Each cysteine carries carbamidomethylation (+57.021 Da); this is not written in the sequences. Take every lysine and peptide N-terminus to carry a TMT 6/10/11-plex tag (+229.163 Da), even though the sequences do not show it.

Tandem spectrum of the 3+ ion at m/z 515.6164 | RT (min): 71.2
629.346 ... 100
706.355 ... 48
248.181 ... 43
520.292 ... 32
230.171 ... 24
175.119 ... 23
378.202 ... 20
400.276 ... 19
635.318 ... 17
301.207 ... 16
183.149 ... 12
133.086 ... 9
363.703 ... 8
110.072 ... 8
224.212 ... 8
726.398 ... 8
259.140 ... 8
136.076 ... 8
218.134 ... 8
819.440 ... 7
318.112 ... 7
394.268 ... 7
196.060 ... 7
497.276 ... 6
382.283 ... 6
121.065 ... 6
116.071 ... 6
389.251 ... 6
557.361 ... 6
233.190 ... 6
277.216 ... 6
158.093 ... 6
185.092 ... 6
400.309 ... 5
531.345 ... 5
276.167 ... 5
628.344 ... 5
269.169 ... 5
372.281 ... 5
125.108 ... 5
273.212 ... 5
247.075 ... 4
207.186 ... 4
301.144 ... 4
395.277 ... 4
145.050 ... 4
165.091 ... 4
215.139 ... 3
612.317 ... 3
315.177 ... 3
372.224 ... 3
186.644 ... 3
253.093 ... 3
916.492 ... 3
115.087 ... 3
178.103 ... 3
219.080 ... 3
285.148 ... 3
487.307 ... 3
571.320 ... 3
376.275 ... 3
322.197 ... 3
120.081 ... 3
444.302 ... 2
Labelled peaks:
175.119 → y1
276.167 → y2
389.251 → y3
520.292 → y4
635.318 → y5
706.355 → y6
819.440 → y7
916.492 → y8
301.207 → b1
400.276 → b2
629.346 → b4
726.398 → b5
158.093 → y1-NH3
259.140 → y2-NH3
372.224 → y3-NH3
612.317 → b4-NH3
273.212 → a1
372.281 → a2
215.139 → internal LT
219.080 → internal DM-CO
247.075 → internal DM
318.112 → internal ADM
230.171 → intact tag
Shortlist:
  AVNDPIADMLTR (prob. 99%)
Molecular formula: C63[13C]4H114N17[15N]O21S
Calculated monoisotopic mass: 1543.8231 Da
Matched intensity: 58%
Cleavages seen: 10 of 11
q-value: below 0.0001
Source protein: Small ribosomal subunit protein uS8 (rpsH, Q31L20)
Protein positions: 2-13
Stretches of unproven order: N3-D4

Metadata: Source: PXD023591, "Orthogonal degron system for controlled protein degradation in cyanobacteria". The sample originates from Synechococcus elongatus PCC 7942 = FACHB-805. Enzyme: trypsin.